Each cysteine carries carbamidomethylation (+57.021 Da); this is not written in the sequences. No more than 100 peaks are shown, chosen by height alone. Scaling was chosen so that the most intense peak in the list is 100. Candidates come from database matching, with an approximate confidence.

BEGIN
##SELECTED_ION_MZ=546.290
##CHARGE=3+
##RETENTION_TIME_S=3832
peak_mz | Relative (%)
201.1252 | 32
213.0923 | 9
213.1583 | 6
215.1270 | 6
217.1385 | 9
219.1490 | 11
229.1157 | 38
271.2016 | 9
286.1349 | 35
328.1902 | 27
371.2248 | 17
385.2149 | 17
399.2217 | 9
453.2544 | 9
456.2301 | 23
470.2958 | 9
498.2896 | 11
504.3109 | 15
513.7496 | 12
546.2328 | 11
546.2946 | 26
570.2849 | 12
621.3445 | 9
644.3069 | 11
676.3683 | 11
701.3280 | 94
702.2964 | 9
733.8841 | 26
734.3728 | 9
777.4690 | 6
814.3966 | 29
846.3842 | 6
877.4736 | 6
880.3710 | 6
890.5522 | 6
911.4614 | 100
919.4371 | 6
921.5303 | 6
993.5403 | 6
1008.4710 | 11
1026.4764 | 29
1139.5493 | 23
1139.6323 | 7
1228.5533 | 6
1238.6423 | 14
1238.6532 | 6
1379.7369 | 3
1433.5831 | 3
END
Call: GLDIVLDPLGGSDTHK
How sure: 99%
Modifications: none
Formula: C71H117N19O25
Intensity explained: 68%
Backbone bonds with an ion: 10 of 15
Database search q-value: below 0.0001
Precursor neutral mass: 1635.848 Da
Order not fixed by the main ion series: G1-L2, G11-D13, T14-K16
Assigned peaks:
mz,ion
213.1583,int IV
229.1157,int LD
286.1349,b3
371.2248,a4
385.2149,y3
399.2217,b4
456.2301,y9^2
470.2958,a5
498.2896,b5
513.7496,y10^2
570.2849,y11^2
644.3069,y6
676.3683,y13^2
701.3280,y7
733.8841,y14^2
814.3966,y8
911.4614,y9
993.5403,b10
1008.4710,y10-H2O
1026.4764,y10
1139.5493,y11
1238.6423,y12

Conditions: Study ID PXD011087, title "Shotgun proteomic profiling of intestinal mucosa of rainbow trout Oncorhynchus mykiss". Sample species: Oncorhynchus mykiss. Sample details: material: posterior intestinal mucosa; treatment: Yersinia ruckeri biotype 1 (CSF007-82) bath exposure; time: 3 days post exposure; extract: FASP tryptic digest. Proteolysis: trypsin. The measurements were made on TripleTOF 5600.